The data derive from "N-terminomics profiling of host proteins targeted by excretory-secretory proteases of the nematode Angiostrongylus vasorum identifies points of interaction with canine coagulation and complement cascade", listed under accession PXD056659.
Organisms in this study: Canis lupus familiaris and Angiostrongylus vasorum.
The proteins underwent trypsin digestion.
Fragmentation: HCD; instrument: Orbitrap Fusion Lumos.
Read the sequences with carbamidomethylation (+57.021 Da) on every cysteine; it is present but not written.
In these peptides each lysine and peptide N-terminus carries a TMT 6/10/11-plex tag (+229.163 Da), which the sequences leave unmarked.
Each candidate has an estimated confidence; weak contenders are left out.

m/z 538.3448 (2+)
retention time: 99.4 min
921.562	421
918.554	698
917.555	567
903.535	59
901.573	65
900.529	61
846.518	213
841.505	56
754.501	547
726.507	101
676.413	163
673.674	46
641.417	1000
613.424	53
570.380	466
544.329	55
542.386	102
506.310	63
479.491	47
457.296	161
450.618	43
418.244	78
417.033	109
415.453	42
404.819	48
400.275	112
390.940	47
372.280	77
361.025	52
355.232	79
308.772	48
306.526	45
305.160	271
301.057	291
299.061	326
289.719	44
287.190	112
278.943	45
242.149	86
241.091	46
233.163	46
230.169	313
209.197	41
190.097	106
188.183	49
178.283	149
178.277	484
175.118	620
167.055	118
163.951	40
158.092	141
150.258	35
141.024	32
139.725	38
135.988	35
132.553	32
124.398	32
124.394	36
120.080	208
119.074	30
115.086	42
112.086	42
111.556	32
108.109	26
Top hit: GLGLALFR (prob. 99%)
Molecular formula: C48[13C]4H87N12[15N]O11
Error: -0.2 ppm
Intensity explained: 50%
Backbone bonds with an ion: 7 of 7
Protein: Paraoxonase (PON1, A0A8C0NUH5)
Interpreted peaks:
112.086  R-NH3 immonium
120.080  F immonium
158.092  y1-NH3
175.118  y1
230.169  intact tag
242.149  internal GLA
287.190  b1
305.160  y2-NH3
355.232  internal LGLA
372.280  a2
400.275  b2
418.244  y3-NH3
457.296  b3
506.310  y4
542.386  a4
570.380  b4
613.424  a5
641.417  b5
676.413  y6
726.507  a6
754.501  b6
901.573  b7